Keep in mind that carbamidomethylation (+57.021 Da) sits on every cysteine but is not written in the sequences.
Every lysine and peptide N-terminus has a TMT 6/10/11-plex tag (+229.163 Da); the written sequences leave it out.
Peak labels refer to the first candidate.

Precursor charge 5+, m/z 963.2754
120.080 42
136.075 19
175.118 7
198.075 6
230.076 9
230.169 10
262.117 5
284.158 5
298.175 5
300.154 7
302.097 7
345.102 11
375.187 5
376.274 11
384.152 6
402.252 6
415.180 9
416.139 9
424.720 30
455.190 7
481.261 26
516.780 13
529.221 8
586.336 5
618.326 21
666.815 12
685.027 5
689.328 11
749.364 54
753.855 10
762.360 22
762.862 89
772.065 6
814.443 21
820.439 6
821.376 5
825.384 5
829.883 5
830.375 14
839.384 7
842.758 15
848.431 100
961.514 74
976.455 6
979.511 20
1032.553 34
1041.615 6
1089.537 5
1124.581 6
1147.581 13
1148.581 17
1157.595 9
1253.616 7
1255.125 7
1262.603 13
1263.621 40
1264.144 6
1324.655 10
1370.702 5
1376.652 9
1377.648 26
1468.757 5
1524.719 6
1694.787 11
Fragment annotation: 120.080 is immonium F, 136.075 is immonium Y, 175.118 is y_1, 230.169 is tag ion, 298.175 is int(PVT), 586.336 is b_3, 772.065 is y_17³⁺, 814.443 is b_5, 842.758 is y_19³⁺, 961.514 is b_6, 979.511 is y_23³⁺, 1124.581 is b_7, 1148.581 is y_17-H2O²⁺, 1157.595 is y_17²⁺, 1253.616 is b_8, 1255.125 is y_19-NH3²⁺, 1263.621 is y_19²⁺, 1324.655 is b_9, 1370.702 is y_21²⁺, 1468.757 is y_23²⁺
Shortlist: {"LNEIDFYEAFM(+15.99)EEPVTIPDKPNSEEEIVSFVEEHRR": "90%"}
Modified residues: oxidation on M11
Elemental formula: C209[13C]8H329N49[15N]2O70S
Calculated mass: 4811.3682 Da
Explained intensity: 33%
Bonds covered: 11 of 35
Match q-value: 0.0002
Observed mass: 4811.341 Da

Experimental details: The protein sample was treated with trypsin for digestion. Acquired with HCD fragmentation.